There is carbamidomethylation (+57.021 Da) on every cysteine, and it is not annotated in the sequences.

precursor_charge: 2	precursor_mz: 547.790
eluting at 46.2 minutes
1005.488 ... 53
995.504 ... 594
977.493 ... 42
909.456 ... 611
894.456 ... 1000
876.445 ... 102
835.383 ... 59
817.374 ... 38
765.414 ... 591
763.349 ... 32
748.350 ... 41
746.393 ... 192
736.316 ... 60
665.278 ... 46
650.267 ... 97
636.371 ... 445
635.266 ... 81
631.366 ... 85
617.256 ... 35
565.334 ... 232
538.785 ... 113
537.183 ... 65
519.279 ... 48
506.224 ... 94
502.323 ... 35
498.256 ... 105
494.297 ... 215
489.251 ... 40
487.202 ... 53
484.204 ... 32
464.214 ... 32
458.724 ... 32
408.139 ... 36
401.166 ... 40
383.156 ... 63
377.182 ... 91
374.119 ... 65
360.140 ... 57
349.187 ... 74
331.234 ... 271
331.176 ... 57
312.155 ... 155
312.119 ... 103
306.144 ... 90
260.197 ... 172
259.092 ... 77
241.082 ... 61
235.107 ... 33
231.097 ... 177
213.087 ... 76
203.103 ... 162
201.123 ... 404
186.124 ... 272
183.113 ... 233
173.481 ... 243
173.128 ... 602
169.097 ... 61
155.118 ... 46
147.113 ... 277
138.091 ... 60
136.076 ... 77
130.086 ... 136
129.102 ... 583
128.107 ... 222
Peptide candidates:
#1 VTEEAAYAIK, probability 0.99
Mods: none
Intensity explained: 71%
Protein match: Isocitrate dehydrogenase [NADP] (CHLRE_04g214500v5, A0A2K3DTT8)
Ion assignments:
129.102	y1-H2O
130.086	y1-NH3
136.076	imm Y
147.113	y1
173.128	a2
183.113	b2-H2O
201.123	b2
203.103	int(TE-CO)
213.087	int(TE-H2O)
231.097	int(TE)
235.107	int(AY)
241.082	int(EE-H2O)
259.092	int(EE)
260.197	y2
306.144	int(AAY)
312.155	b3-H2O
331.234	y3
360.140	int(TEE)
377.182	int(AAYA)
401.166	int(EEAA)
489.251	y9-H2O²⁺
494.297	y4
498.256	y9²⁺
538.785	p-H2O²⁺
565.334	y5
636.371	y6
765.414	y7
817.374	b8-H2O
835.383	b8
876.445	y8-H2O
894.456	y8
977.493	y9-H2O
995.504	y9

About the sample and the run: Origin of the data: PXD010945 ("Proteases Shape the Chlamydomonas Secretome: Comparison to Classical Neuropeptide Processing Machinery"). The analysed material came from Chlamydomonas reinhardtii. Conditions of this sample: material: soluble secretome of mating gametes; extract: SDS-PAGE gel slice, tryptic digest. Protease used: trypsin. The spectra come from Orbitrap Fusion, and fragmentation was by HCD.